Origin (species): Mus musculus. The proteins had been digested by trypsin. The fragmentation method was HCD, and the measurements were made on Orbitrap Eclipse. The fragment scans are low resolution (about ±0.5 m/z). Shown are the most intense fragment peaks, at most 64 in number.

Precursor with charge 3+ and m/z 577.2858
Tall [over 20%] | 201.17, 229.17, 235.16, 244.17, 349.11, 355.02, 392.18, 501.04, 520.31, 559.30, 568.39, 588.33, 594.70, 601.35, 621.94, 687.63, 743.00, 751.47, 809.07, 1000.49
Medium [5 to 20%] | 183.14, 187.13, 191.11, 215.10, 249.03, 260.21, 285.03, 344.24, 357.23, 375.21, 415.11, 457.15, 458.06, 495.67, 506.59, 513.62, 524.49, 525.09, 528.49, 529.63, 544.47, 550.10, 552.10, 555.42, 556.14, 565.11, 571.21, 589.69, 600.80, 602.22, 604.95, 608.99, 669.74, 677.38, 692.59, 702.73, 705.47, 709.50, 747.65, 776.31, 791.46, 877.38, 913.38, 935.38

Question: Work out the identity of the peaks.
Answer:
ion	m/z
y6	705.47
y7 +A	776.31
y8 +H	913.38
y9 +S	1000.49
y9(2+)	501.04
y11(2+) +LE	621.94
y12(2+) +M	687.63
y13(2+) +Q	751.47
y14(2+) +D	809.07
b2 +ID	229.17
b3 +Q	357.23
b5 +ML	601.35
b9(2+)	513.62
a2	201.17

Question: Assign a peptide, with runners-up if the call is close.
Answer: IDQMLESHASTIQEK
Certainty: 99%

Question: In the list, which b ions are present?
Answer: b2, b3, b5 and b9.

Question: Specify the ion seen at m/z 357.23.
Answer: The signal at m/z 357.23 corresponds to b3, namely the first 3 residues (IDQ), charge 1+.

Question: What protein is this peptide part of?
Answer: RB1-inducible coiled-coil protein 1 (Rb1cc1, Q9ESK9), residues 1021 to 1035.

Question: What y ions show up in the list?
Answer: y6, y7, y8, y9, y11, y12, y13 and y14.